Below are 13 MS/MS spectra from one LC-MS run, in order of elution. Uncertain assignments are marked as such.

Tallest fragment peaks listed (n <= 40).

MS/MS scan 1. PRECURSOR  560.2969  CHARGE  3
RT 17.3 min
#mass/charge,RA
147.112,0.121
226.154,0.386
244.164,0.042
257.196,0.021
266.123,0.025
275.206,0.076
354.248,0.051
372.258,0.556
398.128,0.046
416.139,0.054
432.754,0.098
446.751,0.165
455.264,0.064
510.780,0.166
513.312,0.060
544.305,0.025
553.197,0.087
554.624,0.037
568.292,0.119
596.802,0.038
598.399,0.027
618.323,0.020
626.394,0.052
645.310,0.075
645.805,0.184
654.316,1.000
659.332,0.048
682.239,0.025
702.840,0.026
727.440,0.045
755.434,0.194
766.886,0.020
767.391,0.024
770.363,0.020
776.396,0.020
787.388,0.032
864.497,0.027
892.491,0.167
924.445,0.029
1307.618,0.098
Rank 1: unknown
Neutral mass: 1677.869 Da

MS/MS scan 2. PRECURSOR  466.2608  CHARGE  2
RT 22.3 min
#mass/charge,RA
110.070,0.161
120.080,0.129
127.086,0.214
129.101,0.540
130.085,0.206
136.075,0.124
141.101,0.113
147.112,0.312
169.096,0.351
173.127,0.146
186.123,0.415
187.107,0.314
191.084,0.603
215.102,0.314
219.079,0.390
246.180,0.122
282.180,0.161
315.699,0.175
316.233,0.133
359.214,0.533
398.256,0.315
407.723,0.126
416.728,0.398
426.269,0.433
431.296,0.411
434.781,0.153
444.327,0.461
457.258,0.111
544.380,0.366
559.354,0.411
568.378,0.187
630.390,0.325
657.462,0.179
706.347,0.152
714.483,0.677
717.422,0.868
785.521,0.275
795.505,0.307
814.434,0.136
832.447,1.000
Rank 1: VDSADKLR[+28.0313]
Probability correct: 0.75
Close rivals: VDSADK[+28.0313]LR (confidence 0.15)
The fragments leave the site open.
Neutral mass: 930.507 Da
Peak identities, assuming the first: y7 (832.447), y6 (717.422), y6++ (359.214), y3 (444.327), y1-NH3 (186.123), y4 (559.354), y7++ (416.728), y5 (630.390), a2 (187.107), b2 (215.102), y5++ (315.699), y7-H2O (814.434), y2 (316.233), y7-H2O++ (407.723), p-H2O++ (457.258)

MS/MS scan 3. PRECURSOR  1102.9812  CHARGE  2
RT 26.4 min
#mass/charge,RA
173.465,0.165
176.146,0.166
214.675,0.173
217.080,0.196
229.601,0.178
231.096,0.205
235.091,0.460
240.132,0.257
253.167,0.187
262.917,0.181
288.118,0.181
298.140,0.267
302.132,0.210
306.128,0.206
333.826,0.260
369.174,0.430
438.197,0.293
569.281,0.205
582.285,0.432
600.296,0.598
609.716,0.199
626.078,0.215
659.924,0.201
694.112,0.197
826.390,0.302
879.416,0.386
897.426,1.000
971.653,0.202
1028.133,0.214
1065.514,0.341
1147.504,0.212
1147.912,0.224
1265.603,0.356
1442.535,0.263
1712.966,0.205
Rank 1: [+42.0106]-KAEGTAPEAPAAESESTTEASE
Probability correct: 0.40
Neutral mass: 2203.948 Da
Peak identities: b9 (897.426), b6 (600.296), y2 (235.091), b6-H2O (582.285), internal APEA (369.174), b9-H2O (879.416), b13 (1265.603), b11 (1065.514), b8 (826.390), internal APE (298.140), internal APA (240.132), internal TEA (302.132), y3 (306.128), internal TE (231.096), y2-H2O (217.080), y3-H2O (288.118)

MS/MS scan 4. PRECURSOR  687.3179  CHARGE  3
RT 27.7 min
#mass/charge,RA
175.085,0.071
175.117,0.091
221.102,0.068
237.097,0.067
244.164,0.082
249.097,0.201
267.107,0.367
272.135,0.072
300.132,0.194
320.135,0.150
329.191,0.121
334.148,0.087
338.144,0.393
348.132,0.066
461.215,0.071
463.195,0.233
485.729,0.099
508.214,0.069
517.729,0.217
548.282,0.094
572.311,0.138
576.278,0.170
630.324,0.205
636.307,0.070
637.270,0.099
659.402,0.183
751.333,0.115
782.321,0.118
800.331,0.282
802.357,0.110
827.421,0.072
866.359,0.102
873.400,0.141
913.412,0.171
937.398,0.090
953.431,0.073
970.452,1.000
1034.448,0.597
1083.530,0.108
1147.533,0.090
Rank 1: EHAPW[+15.9949]YIIPADDKDM[+15.9949]AR
Probability correct: 0.70
Neutral mass: 2058.932 Da
Peak identities: y9-CH4SO (970.452), y9 (1034.448), b3 (338.144), b2 (267.107), b6 (800.331), internal PW[+15.9949]Y (463.195), y9++ (517.729), b2-H2O (249.097), internal PW[+15.9949] (300.132), b7 (913.412), internal PW[+15.9949]YI (576.278), b3-H2O (320.135), y8-CH4SO (873.400), y5-CH4SO (572.311), y3-CH4SO (329.191), b6-H2O (782.321), y6 (751.333), y7-CH4SO (802.357), y10-CH4SO (1083.530), y7 (866.359), y9-CH4SO++ (485.729), b5 (637.270), y1 (175.117), y8 (937.398), y10 (1147.533), internal PW[+15.9949]-CO (272.135), y5 (636.307), y4 (508.214)

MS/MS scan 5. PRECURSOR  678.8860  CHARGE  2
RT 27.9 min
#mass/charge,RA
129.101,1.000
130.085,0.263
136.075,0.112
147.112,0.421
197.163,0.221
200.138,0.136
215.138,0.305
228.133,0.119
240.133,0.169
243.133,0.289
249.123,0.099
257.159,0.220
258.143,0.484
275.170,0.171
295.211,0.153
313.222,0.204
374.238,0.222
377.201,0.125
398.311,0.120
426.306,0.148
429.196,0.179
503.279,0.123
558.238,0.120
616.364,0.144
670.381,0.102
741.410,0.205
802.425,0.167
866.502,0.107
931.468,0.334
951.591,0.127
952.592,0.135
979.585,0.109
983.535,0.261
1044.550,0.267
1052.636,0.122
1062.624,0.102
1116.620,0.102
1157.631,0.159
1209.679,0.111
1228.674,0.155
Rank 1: KALIEADIEVQK
Probability correct: 0.99
Theoretical neutral mass: 1355.7660 Da | Bond coverage: 10 of 11 | Neutral mass: 1355.757 Da | Order taken from the database: A6-D7
Peak identities: y1-H2O (129.101), y2-NH3 (258.143), y1 (147.112), y8 (931.468), internal IE-CO (215.138), internal IE (243.133), y9 (1044.550), y1-NH3 (130.085), b9 (983.535), y3 (374.238), y2-H2O (257.159), b7 (741.410), b3 (313.222), internal IEAD (429.196), y2 (275.170), y7 (802.425), y10 (1157.631), y11 (1228.674), b3-H2O (295.211), b4 (426.306), y5 (616.364), b2 (200.138), y4 (503.279), a4 (398.311), internal VQ (228.133)

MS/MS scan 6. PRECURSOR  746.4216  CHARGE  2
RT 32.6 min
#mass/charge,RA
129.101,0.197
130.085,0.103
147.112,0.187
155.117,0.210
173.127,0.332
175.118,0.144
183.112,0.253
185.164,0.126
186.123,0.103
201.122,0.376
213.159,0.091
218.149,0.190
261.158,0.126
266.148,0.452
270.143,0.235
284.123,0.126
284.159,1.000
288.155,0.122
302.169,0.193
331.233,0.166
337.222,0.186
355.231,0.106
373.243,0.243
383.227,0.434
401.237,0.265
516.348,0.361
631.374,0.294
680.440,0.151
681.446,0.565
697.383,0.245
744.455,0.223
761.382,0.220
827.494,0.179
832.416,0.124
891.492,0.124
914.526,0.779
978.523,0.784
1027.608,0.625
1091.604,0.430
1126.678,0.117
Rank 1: LSTVISM[+15.9949]IDK[+57.0215]LAK
Probability correct: 0.75
Neutral mass: 1490.829 Da
Peak identities: b3-H2O (284.159), y8 (978.523), y8-CH4SO (914.526), y9-CH4SO (1027.608), b4-H2O (383.227), y9 (1091.604), b2 (201.122), y4 (516.348), a2 (173.127), y5 (631.374), b4 (401.237), b2-H2O (183.112), a4 (373.243), internal STV-H2O (270.143), y6 (744.455), y1-H2O (129.101), b3 (302.169), y2 (218.149), y1 (147.112), y7-CH4SO (827.494), y3 (331.233), internal VI-CO (185.164), y7 (891.492), internal STV (288.155), y10-CH4SO (1126.678), y1-NH3 (130.085), internal VI (213.159)

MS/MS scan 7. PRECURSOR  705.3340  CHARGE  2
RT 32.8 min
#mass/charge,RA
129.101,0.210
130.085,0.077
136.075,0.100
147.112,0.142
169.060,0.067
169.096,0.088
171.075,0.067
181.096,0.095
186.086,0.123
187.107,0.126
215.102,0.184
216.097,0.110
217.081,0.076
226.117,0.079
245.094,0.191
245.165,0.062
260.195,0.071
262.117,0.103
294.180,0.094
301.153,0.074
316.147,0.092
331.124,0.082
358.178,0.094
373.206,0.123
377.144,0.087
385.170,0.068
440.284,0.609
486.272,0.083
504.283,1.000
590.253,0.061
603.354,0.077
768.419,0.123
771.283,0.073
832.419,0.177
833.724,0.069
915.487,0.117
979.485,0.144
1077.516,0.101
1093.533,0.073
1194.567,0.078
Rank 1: VDTNFDNVPM[+15.9949]LK selected as M+1
Probability correct: 0.85
Theoretical neutral mass: 1407.6704 Da | Bond coverage: 8 of 11 | Neutral mass: 1408.653 Da (M+1 peak) | Order taken from the database: V1-D2, D6-N7, P9-M10
Peak identities: y4 (504.283), y4-CH4SO (440.284), y1-H2O (129.101), internal PM[+15.9949] (245.094), b2 (215.102), y7 (832.419), y8 (979.485), y1 (147.112), a2 (187.107), y7-CH4SO (768.419), y8-CH4SO (915.487), internal TN (216.097), internal NF (262.117), internal PM[+15.9949]L (358.178), b3 (316.147), internal NFD (377.144), y4-H2O (486.272), internal DTN (331.124), y10 (1194.567), y1-NH3 (130.085), y5 (603.354), internal DT (217.081), y9 (1093.533), y2 (260.195)

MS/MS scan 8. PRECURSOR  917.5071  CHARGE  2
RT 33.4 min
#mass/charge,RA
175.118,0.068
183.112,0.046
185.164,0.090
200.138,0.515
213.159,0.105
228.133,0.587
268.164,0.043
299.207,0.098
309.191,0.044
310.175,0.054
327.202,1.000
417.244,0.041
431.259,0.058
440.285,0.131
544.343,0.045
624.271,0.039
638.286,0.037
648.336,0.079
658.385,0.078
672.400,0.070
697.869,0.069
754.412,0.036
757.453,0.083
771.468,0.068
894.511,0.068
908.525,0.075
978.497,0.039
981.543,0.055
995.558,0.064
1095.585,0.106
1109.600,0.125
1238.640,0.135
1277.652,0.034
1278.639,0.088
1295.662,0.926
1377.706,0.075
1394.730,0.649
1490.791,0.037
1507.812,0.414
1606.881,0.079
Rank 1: NLVIVGENSHVQIIE[+14.0157]R
Probability correct: 0.85
Theoretical neutral mass: 1833.0108 Da | Bond coverage: 13 of 15 | Neutral mass: 1833.000 Da | Order taken from the database: N1-L2, I14-E15
Peak identities: b3 (327.202), y11 (1295.662), y12 (1394.730), b2 (228.133), a2 (200.138), y13 (1507.812), y10 (1238.640), b4 (440.285), y9 (1109.600), internal LV (213.159), a3 (299.207), internal LV-CO (185.164), y11-NH3 (1278.639), y11++ (648.336), y14 (1606.881), y7 (908.525), y12-NH3 (1377.706), y5 (672.400), y12++ (697.869), y1 (175.118), y6 (771.468), y8 (995.558), y3 (431.259), b3-NH3 (310.175), y4 (544.343), b3-H2O (309.191), y13-NH3 (1490.791), y13++ (754.412), y11-H2O (1277.652)

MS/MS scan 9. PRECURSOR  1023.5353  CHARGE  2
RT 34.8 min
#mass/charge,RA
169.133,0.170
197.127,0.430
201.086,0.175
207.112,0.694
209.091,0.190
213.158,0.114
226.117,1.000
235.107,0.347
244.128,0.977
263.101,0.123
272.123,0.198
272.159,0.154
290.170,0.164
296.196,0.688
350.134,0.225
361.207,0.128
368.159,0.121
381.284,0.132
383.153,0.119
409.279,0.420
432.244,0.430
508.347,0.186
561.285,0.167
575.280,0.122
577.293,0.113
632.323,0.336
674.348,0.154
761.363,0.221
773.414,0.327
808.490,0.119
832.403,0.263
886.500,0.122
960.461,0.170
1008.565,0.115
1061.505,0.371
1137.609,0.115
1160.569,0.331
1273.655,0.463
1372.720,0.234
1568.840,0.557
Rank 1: SFDKPVVIVTQAEAEAAE[+14.0157]K
Probability correct: 0.90
Theoretical neutral mass: 2045.0681 Da | Bond coverage: 16 of 18 | Neutral mass: 2045.056 Da | Order taken from the database: S1-F2, E18-K19
Peak identities: internal DK (244.128), a2 (207.112), internal PVV (296.196), y15 (1568.840), y12 (1273.655), y4 (432.244), internal PV (197.127), internal PVVI (409.279), y10 (1061.505), b2 (235.107), y6 (632.323), y11 (1160.569), b7 (773.414), y8 (832.403), y13 (1372.720), b3 (350.134), y7 (761.363), internal AEA (272.123), internal PVVIV (508.347), internal AE (201.086), y9 (960.461), internal PV-CO (169.133), y5 (561.285), y2 (290.170), b6 (674.348), y2-H2O (272.159), y3 (361.207), internal FD (263.101), b8 (886.500), b5 (575.280), internal VI (213.158)

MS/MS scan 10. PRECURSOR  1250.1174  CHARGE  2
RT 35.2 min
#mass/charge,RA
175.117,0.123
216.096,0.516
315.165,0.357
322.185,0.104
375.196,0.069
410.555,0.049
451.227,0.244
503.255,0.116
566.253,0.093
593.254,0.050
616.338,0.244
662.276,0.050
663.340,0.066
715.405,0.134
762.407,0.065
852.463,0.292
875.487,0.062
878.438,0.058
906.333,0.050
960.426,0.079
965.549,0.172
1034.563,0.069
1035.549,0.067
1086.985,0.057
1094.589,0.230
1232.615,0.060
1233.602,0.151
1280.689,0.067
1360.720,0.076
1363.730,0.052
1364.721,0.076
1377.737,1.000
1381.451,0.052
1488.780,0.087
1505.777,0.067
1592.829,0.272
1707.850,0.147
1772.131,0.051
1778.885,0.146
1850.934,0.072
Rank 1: SQVFSTAADSQPSVEIHVLQGE[+14.0157]R
Probability correct: 0.90
Theoretical neutral mass: 2498.2401 Da | Bond coverage: 15 of 22 | Neutral mass: 2498.220 Da | Order taken from the database: S1-Q2, F4-A7, S10-Q11, S13-V14, G21-E22
Peak identities: y12 (1377.737), b2 (216.096), b3 (315.165), y7 (852.463), y14 (1592.829), y5 (616.338), y9 (1094.589), y8 (965.549), y15 (1707.850), y16 (1778.885), y6 (715.405), y1 (175.117), y4 (503.255), y13-NH3 (1488.780), y12-NH3 (1360.720), y3 (375.196), y11 (1280.689), internal PSVEIH (663.340)

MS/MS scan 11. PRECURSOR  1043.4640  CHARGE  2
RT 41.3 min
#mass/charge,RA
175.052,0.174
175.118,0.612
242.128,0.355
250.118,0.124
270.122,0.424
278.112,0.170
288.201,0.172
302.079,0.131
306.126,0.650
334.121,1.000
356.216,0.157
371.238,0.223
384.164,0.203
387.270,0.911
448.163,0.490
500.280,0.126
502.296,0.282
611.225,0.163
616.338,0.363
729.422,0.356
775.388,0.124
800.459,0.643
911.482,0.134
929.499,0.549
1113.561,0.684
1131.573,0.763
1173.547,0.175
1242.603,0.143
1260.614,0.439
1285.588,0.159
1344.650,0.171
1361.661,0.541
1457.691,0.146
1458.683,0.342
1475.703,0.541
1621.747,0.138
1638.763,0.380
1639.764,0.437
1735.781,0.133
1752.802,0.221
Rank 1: M[+15.9949]WNYNTEW[+15.9949]EALNDVLR
Probability correct: 0.50
Close rivals: MW[+15.9949]NYNTEW[+15.9949]EALNDVLR (confidence 0.40)
The fragments leave the site open.
Neutral mass: 2084.913 Da
Peak identities, assuming the first: b2 (334.121), y3 (387.270), y9 (1131.573), y9-H2O (1113.561), a2 (306.126), y7 (800.459), y1 (175.118), y8 (929.499), y11 (1361.661), y12 (1475.703), b3 (448.163), y10 (1260.614), y13 iso1 (1639.764), b2-CH4SO (270.122), y13 (1638.763), y5 (616.338), y6 (729.422), y12-NH3 (1458.683), y4 (502.296), y14 (1752.802), b3-CH4SO (384.164), y2 (288.201), internal NY (278.112), b4 (611.225), y12-H2O (1457.691), y10-H2O (1242.603), y13-NH3 (1621.747), y8-H2O (911.482), y14-NH3 (1735.781), internal NY-CO (250.118)

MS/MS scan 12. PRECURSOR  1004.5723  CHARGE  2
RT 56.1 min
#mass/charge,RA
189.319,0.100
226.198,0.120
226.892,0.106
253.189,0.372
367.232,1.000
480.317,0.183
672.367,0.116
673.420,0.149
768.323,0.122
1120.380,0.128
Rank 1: [+26.0157]-LLNLIGNTPLMETVNLVK
Probability correct: 0.40
Neutral mass: 2007.130 Da
Peak identities: b3 (367.232), b2 (253.189), b4 (480.317), y6 (673.420)

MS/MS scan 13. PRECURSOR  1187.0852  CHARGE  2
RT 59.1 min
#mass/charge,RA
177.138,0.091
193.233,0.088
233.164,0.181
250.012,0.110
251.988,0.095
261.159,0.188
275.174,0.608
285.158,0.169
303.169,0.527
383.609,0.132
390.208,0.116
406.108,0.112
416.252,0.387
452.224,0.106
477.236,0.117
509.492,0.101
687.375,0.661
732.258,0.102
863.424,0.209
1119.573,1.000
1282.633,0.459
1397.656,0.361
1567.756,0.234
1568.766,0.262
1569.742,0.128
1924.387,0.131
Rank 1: [+42.0106]-LFLFDQGIDYPFSTPLSASGR
Probability correct: 0.85
Theoretical neutral mass: 2372.1689 Da | Bond coverage: 10 of 20 | Neutral mass: 2372.156 Da | Order taken from the database: L1-F2, F4-Q6, P11-T14, P15-L16, A18-R21
Peak identities: y11 (1119.573), y7 (687.375), a2 (275.174), b2 (303.169), y12 (1282.633), b3 (416.252), y13 (1397.656), y15 iso1 (1568.766), y15 (1567.756), b7 (863.424), internal FL (261.159), internal FL-CO (233.164), b2-H2O (285.158), y5 (477.236), y4 (390.208)

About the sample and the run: The sample originates from Flavobacterium johnsoniae UW101. Experimental condition: strain: UW101; material: soluble fraction; extract: SDS-PAGE gel bands, trypsin digest. Protein digestion was performed with trypsin. The instrument in this experiment was Orbitrap Fusion Lumos.